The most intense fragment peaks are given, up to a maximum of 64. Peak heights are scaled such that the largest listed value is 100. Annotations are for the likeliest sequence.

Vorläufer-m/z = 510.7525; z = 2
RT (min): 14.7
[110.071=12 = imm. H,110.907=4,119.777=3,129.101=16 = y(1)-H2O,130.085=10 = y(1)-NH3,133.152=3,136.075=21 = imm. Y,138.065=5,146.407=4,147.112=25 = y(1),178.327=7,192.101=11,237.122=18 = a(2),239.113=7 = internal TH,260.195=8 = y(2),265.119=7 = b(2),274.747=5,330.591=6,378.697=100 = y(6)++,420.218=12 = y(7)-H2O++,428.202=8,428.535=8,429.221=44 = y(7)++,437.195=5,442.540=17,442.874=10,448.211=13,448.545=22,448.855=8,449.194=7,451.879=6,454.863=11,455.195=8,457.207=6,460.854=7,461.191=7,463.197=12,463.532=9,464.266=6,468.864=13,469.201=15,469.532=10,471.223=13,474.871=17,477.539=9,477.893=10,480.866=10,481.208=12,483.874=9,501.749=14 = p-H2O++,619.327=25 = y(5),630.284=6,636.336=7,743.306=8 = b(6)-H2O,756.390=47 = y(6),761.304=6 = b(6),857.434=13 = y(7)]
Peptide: YTHEETLK
Match confidence: 98%
Lower-ranked matches: none found
Modified residues: none
Precursor mass error: -1.9 ppm
Share of listed intensity explained: 53%
Bonds covered: 5 of 7
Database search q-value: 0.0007

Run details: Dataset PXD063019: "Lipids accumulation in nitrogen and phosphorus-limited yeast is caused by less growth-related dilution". The study's record names Yarrowia lipolytica and Rhodotorula toruloides. Experimental condition: strain: IFO0880; material: cells; method: label-free data-dependent acquisition, Orbitrap Fusion Lumos. Proteolysis: trypsin. How were the ions fragmented? By HCD.